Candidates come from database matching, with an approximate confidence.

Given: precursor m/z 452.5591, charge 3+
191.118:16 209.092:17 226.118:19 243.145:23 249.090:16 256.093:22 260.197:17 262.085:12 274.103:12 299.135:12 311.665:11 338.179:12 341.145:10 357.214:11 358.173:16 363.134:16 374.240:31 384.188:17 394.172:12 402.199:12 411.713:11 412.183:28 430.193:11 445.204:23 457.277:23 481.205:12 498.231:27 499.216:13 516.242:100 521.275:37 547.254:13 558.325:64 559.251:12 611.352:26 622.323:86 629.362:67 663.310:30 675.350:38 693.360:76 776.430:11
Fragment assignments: 260.197 = y2; 374.240 = y3; 521.275 = y4; 622.323 = y5; 311.665 = y5++; 693.360 = y6; 243.145 = b2; 358.173 = b3; 445.204 = b4; 516.242 = b5; 663.310 = b6; 357.214 = y3-NH3; 457.277 = y4-CH4SO; 558.325 = y5-CH4SO; 629.362 = y6-CH4SO; 675.350 = y6-H2O; 338.179 = y6-H2O++; 776.430 = y7-CH4SO; 411.713 = y7-H2O++; 226.118 = b2-NH3; 341.145 = b3-NH3; 498.231 = b5-H2O; 499.216 = b5-NH3; 249.090 = internal TM[Oxidation]; 256.093 = internal DSA-H2O; 262.085 = internal M[Oxidation]N; 274.103 = internal DSA; 363.134 = internal TM[Oxidation]N; 402.199 = internal KDSA
ID: NKDSAFATM[Oxidation]NLK
Assignment confidence: secure, 99%
Next best: none
Mods: oxidation on M9
Chemical formula: C57H94N16O20S
Precursor mass error: +0.3 ppm
Cleavages seen: 9 of 11
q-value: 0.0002
Protein: Uncharacterized protein (CT1940, Q8KB51)
Taxon: Chlorobaculum tepidum
Residues the ladder does not order: N1-K2, L11-K12

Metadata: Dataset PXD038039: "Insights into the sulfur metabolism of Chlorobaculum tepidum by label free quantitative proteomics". Sample origin: Chlorobaculum tepidum TLS. Conditions of this sample: material: extracellular sulfur globules; time: 40 hours post incubation. Proteolysis: trypsin. The spectra were recorded with HCD fragmentation.